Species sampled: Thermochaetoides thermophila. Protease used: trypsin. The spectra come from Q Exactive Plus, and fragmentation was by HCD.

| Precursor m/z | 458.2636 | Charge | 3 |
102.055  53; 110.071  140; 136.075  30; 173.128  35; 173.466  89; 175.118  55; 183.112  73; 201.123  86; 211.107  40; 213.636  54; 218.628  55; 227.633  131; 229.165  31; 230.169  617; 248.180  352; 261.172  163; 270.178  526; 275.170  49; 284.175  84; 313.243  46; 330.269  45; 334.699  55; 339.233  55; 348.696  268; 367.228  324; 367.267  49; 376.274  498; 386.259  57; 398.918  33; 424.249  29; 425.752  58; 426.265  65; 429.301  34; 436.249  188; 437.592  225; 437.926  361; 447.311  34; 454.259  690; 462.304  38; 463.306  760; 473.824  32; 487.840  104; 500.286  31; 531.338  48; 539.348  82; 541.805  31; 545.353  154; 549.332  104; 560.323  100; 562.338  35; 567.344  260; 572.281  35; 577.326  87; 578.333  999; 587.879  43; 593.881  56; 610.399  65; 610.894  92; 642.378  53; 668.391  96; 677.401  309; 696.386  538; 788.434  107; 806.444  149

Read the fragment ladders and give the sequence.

The precursor at m/z 458.2636, charge 3+, has a neutral mass of 1371.769 Da.

Here is the y series, read from the C-terminus and starting from water plus a proton (19.018):
y1 376.274: +357.256 = K(+229.16)
y2 463.306: +87.032 = S
y3 578.333: +115.027 = D
y4 677.401: +99.068 = V
y5 806.444: +129.043 = E
What remains between the final y ion and the whole peptide (MH+)? 566.33 = an open gap

b series, N-terminal end first, starting from the mass of a proton (1.007):
b1 367.228: +366.221 = H with the terminal +229.16
b2 454.259: +87.031 = S
b3 567.344: +113.085 = L/I
b4 696.386: +129.042 = E

matched_peptide = [TMT6plex]-HSIEVDSK[TMT6plex]; calculated_mass = 1371.776 Da. Note that the steps do not separate L from I.

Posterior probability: 0.99
Identified fragments: 102.06 = imm. E; 110.07 = imm. H; 173.13 = internal SI-CO; 183.11 = internal SI-H2O; 201.12 = internal SI; 218.63 = b2-H2O²⁺; 227.63 = b2²⁺; 230.17 = whole tag; 275.17 = b3-H2O²⁺; 284.18 = b3²⁺; 339.23 = a1; 348.70 = b4²⁺; 367.23 = b1; 376.27 = y1; 426.27 = a2; 436.25 = b2-H2O; 454.26 = b2; 463.31 = y2; 539.35 = a3; 549.33 = b3-H2O; 560.32 = y3-H2O; 567.34 = b3; 578.33 = y3; 668.39 = a4; 677.40 = y4; 696.39 = b4; 788.43 = y5-H2O; 806.44 = y5